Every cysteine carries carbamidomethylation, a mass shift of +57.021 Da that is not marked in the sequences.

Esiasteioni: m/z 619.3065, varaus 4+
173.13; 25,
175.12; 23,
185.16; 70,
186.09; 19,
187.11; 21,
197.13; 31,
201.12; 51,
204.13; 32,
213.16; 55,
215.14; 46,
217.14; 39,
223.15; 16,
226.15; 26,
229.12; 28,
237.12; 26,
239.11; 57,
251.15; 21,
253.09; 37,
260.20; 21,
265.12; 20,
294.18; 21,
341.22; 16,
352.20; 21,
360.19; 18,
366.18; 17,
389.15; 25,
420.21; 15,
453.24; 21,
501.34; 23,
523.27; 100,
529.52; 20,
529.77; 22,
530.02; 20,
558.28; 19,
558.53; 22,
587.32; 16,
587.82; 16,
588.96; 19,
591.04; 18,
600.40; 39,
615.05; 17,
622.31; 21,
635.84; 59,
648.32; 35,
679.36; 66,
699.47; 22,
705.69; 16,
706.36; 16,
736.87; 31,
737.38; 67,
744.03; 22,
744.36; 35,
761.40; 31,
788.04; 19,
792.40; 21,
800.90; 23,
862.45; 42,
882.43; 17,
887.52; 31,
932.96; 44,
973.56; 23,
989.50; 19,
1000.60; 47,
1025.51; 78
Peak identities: 175.12 y1 +R; 523.27 y8++; 587.32 y9++ +K; 635.84 y10++ +P; 679.36 y11++ +S; 453.24 y11+++; 736.87 y12++ +D; 800.90 y13++ +Q; 882.43 y14++ +Y; 932.96 y15++ +T; 622.31 y15+++; 989.50 y16++ +L; 705.69 y17+++ +H; 529.52 y17++++; 744.03 y18+++ +D; 558.28 y18++++; 591.04 y19++++ +M; 217.14 a2; 615.05 prec-NH3++++; 352.20 internal HLT; 366.18 internal DHL; 529.77 y17++++ isotope; 530.02 y17++++ 2nd isotope; 558.53 y18++++ isotope; 587.82 y9++ isotope; 744.36 y18+++ isotope
Putative peptide: LMDHLTYQDSPKPEEVYRPR
Conf.: very strong, 99%
Modifications: none
Chemical formula: C109H168N30O34S
Precursor error: -3.7 ppm
Bonds covered: 13 of 19
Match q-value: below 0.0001
Source protein: Multifunctional protein CAD (CAD, A0A671UBA5)
Position in protein: 386-405
Protein's organism: Sparus aurata
Neutral mass: 2473.197 Da
Likely also present: VLYTLLDSEGK [z=2] - 204.13 y2; 213.16 b2; 420.21 y4; 648.32 y6; 761.40 y7; 862.45 y8; 1025.51 y9

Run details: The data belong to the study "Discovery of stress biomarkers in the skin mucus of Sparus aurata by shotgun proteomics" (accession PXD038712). Sample source (organism): Sparus aurata. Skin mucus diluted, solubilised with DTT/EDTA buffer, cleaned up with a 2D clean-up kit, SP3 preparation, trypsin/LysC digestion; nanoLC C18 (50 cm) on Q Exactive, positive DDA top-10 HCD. Conditions of this sample: material: skin mucus; treatment: hypoxia. The protease here was trypsin. Instrument used: Q Exactive.